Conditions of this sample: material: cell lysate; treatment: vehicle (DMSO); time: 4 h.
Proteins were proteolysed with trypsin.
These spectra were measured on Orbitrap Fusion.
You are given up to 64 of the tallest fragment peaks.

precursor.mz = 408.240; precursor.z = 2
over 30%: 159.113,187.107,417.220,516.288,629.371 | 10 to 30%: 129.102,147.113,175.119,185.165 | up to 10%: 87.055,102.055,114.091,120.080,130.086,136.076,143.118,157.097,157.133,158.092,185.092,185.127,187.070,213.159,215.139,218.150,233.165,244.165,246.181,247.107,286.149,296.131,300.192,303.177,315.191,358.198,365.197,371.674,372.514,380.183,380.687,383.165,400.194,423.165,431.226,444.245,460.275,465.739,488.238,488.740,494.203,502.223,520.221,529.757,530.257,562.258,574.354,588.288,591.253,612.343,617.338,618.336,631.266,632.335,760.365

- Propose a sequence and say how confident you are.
    SVLVNQR (confidence 99%)

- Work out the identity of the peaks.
  87.055 (immonium N) | 158.092 (y1-NH3) | 159.113 (a2) | 175.119 (y1) | 185.165 (int. VL-CO) | 187.107 (b2) | 213.159 (int. VL) | 286.149 (y2-NH3) | 300.192 (b3) | 303.177 (y2) | 315.191 (y5++) | 400.194 (y3-NH3) | 417.220 (y3) | 516.288 (y4) | 612.343 (y5-NH3) | 629.371 (y5)

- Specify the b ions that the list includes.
  b2 and b3.

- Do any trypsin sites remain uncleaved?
  Zero.

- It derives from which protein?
  ATPase (GPL26_08190, A0AA41K5L2, Enterocloster citroniae), residues 104 to 110 (shared; other genes: 1).